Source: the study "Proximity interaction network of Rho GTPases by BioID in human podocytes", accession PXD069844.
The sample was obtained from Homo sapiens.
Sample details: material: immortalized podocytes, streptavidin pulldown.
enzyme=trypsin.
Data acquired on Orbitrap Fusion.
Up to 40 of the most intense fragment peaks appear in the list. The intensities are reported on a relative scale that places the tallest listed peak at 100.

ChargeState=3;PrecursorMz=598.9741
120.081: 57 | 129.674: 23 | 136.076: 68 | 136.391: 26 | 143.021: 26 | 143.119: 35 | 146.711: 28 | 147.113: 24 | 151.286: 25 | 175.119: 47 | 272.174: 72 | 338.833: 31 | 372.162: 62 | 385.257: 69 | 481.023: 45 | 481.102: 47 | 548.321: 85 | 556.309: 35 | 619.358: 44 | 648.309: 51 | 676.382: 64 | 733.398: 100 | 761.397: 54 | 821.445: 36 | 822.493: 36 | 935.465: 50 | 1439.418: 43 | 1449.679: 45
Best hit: LPC[Carboxymethyl]IYLVDSGGAYLPR
Certainty: 99%
Molecular formula: C82H127N19O24S; Theoretical neutral mass: 1793.9022 Da; Explained intensity: 58%; Organism: Homo sapiens; Observed mass: 1793.900 Da
Assigned peaks:
120.081: 57 (?) | 129.674: 23 (?) | 136.076: 68 (immonium Y) | 136.391: 26 (?) | 143.021: 26 (?) | 143.119: 35 (?) | 146.711: 28 (?) | 147.113: 24 (?) | 151.286: 25 (?) | 175.119: 47 (y1) | 272.174: 72 (y2) | 338.833: 31 (?) | 372.162: 62 (b3) | 385.257: 69 (y3) | 481.023: 45 (?) | 481.102: 47 (?) | 548.321: 85 (y4) | 556.309: 35 (?) | 619.358: 44 (y5) | 648.309: 51 (b5) | 676.382: 64 (y6) | 733.398: 100 (y7) | 761.397: 54 (b6) | 821.445: 36 (?) | 822.493: 36 (?) | 935.465: 50 (y9) | 1439.418: 43 (?) | 1449.679: 45 (?)